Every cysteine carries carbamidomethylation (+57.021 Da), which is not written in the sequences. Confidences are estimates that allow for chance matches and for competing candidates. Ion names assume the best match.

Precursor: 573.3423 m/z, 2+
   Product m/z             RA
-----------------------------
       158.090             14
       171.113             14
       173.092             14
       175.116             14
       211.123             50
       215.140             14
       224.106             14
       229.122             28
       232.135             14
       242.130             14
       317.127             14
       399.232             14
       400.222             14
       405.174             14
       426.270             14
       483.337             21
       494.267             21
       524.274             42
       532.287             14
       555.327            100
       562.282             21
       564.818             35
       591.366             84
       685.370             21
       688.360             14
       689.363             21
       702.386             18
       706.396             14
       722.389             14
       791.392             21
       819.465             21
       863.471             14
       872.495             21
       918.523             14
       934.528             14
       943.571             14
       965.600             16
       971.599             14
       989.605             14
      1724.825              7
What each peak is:
175.116  y1 +R
591.366  y5
706.396  y6 +D
819.465  y7 +L
918.523  y8 +V
555.327  b5
702.386  b6 +F
872.495  b8 +VA
158.090  y1-17
688.360  y6-18
689.363  y6-17
211.123  b2-17
685.370  b6-17
564.818  precursor-17^2
171.113  int AV
Rank 1: RAVLDFVAVR
Assignment confidence: very high, 98%
Modified residues: none | Chemical formula: C52H88N16O13 | Cleavages seen: 7 of 9 | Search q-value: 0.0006 | Neutral mass: 1144.670 Da | Stretches of unproven order: R1-A2, V7-A8

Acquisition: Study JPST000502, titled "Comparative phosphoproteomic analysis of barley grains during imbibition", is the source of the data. Enzyme: trypsin. Run on TripleTOF 5600.